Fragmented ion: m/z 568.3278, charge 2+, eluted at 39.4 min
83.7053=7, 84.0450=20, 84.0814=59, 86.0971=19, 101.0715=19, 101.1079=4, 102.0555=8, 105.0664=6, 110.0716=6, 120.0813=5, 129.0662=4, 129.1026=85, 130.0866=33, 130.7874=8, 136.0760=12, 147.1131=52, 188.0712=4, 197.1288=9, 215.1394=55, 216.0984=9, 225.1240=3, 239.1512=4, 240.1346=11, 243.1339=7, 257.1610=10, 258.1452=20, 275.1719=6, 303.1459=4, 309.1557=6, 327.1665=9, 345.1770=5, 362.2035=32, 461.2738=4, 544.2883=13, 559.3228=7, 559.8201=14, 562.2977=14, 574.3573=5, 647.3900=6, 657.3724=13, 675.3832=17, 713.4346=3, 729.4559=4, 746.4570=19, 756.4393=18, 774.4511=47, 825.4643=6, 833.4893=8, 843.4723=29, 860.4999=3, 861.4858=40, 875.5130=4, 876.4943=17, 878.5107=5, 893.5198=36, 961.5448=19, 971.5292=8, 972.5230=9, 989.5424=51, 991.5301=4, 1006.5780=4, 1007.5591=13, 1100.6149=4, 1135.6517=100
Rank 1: EIYRIVSQK
Probability: 0.99
Error: +1.2 ppm
Bond coverage: 6 of 8
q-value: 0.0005
Ions assigned: 1135.6517 -> precursor; 129.1026 -> y1-H2O; 84.0814 -> K-NH3 immonium; 215.1394 -> a2; 147.1131 -> y1; 989.5424 -> b8; 774.4511 -> b6; 861.4858 -> b7; 893.5198 -> y7; 130.0866 -> y1-NH3; 362.2035 -> y3; 843.4723 -> b7-H2O; 84.0450 -> E-H2O immonium; 258.1452 -> y2-NH3; 746.4570 -> a6; 961.5448 -> a8; 86.0971 -> L/I immonium; 101.0715 -> Q immonium; 756.4393 -> b6-H2O; 675.3832 -> b5; 876.4943 -> y7-NH3; 559.8201 -> precursor-NH3++; 562.2977 -> b4; 657.3724 -> b5-H2O; 544.2883 -> b4-H2O; 136.0760 -> Y immonium; 257.1610 -> y2-H2O; 972.5230 -> b8-NH3; 216.0984 -> int(SQ); 971.5292 -> b8-H2O; 833.4893 -> a7; 102.0555 -> a1; 559.3228 -> precursor-H2O++; 243.1339 -> b2; 275.1719 -> y2; 647.3900 -> a5; 345.1770 -> y3-NH3; 574.3573 -> y5; 461.2738 -> y4; 101.1079 -> K immonium; 875.5130 -> y7-H2O; 225.1240 -> b2-H2O; 713.4346 -> y6-NH3

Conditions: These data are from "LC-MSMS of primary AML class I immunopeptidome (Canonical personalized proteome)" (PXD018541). Origin (species): Homo sapiens. The study sought tumor-specific antigens for an anti-leukemia vaccine by deep profiling of MHC class I-presented peptides from primary acute myeloid leukemia samples of 19 patients. Immunopeptidomes were searched against personalized canonical proteomes derived from each patient's RNA sequencing. One patient sample was expanded as a xenograft tumor in immunodeficient mice. Sample details: material: leukemic blasts; clinical group: acute myeloid leukemia; extract: MHC class I peptides. Keep in mind that nobody digested this sample with a protease before measuring it. Instrument for these spectra: Q Exactive HF.